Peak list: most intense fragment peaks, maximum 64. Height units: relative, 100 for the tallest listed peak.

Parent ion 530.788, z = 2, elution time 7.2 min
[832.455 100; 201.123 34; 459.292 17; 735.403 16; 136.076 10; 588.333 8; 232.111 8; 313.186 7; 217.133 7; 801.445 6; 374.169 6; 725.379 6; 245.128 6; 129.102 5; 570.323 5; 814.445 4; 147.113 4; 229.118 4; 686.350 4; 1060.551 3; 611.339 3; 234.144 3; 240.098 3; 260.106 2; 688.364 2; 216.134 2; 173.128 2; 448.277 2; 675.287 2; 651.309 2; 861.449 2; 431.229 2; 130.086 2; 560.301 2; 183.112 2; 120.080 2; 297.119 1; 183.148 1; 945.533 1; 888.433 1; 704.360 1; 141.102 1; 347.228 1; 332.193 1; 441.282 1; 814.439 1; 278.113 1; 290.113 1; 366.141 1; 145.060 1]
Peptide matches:
1) DLPFEPSKK - 0.98
Mods: none; Calculated monoisotopic mass: 1059.5601 Da; Share of listed intensity explained: 76%; Cleavages seen: 6 of 8; Neutral mass: 1059.561 Da
Peak assignments:
immonium F 120.080
y(1)-H2O 129.102
y(1)-NH3 130.086
y(1) 147.113
a(2) 201.123
internal-SK 216.134
internal-PF-CO 217.133
b(2) 229.118
internal-PF 245.128
internal-PSK 313.186
internal-PFE 374.169
y(4)-H2O 441.282
y(4) 459.292
y(5)-H2O 570.323
y(5) 588.333
internal-PFEPSK 686.350
y(6) 735.403
y(7)-H2O 814.445
y(7) 832.455
y(8) 945.533

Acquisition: Cell lysates digested, peptides fractionated into many fractions (possibly stable isotope labelled), analysed by LC-MS/MS on an Orbitrap Fusion Lumos; reanalysed with MaxQuant. Experimental condition: material: cells. Proteins were proteolysed with trypsin. Note that the instrument was Orbitrap Fusion Lumos.